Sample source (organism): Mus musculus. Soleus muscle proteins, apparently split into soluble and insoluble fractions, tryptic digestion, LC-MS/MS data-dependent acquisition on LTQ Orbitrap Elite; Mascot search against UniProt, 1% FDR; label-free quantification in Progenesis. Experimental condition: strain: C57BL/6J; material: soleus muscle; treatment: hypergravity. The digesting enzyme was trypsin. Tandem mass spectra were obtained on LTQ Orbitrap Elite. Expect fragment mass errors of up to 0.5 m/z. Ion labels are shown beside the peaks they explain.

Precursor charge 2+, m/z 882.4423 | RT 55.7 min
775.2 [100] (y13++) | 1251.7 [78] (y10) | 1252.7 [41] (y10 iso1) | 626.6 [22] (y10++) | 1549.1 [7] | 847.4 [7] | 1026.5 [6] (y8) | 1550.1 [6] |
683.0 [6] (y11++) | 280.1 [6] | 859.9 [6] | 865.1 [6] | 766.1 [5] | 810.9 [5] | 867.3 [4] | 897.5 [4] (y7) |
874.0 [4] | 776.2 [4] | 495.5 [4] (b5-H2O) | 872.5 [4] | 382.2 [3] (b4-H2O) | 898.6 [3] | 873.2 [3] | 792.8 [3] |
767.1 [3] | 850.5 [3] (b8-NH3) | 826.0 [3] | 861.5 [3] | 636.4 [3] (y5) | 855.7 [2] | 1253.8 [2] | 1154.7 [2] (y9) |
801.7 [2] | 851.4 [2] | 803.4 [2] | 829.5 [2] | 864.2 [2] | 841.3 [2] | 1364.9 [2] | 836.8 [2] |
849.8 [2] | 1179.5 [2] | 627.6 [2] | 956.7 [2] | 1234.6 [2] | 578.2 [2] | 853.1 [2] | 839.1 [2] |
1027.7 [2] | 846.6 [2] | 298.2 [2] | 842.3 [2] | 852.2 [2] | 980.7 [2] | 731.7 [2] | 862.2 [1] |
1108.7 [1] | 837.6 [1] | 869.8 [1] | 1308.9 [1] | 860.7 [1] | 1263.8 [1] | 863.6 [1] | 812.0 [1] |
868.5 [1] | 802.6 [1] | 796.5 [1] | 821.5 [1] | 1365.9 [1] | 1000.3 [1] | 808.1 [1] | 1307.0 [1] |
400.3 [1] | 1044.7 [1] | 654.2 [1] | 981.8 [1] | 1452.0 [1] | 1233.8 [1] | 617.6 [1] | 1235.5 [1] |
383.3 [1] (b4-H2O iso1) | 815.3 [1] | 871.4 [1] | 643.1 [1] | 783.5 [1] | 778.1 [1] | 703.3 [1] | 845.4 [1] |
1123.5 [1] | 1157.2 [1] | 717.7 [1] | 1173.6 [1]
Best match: (+57.02)-SAPSIPKENFSC(+57.02)LTR (0.70); or something unlisted (0.30)